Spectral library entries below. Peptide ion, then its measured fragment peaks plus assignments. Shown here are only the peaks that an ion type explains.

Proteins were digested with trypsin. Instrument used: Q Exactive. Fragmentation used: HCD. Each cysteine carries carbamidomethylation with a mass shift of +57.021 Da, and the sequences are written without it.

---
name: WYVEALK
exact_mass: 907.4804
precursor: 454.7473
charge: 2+
mass_to_charge: [72.081, 84.081, 86.097, 129.102, 130.086, 136.076, 147.112, 159.091, 201.122, 229.117, 235.144, 260.197, 263.139, 300.155, 322.154, 331.233, 350.149, 392.179, 413.238, 442.264, 446.233, 460.279, 463.218, 559.344, 722.408]
RelativeIntensity: [12, 21, 16, 29, 20, 11, 34, 100, 2, 9, 8, 24, 10, 25, 29, 24, 4, 8, 4, 13, 20, 17, 9, 38, 16]
label: ["V immonium", "K-NH3 immonium", "L/I immonium", "y1-H2O", "y1-NH3", "Y immonium", "y1", "W immonium", "int. VE-CO", "int. VE", "int. YV-CO", "y2", "int. YV", "int. VEA", "a2", "y3", "b2", "int. YVE", "int. VEAL", "y4-H2O", "p-NH3^2", "y4", "int. YVEA", "y5", "y6"]
Probability correct: 99%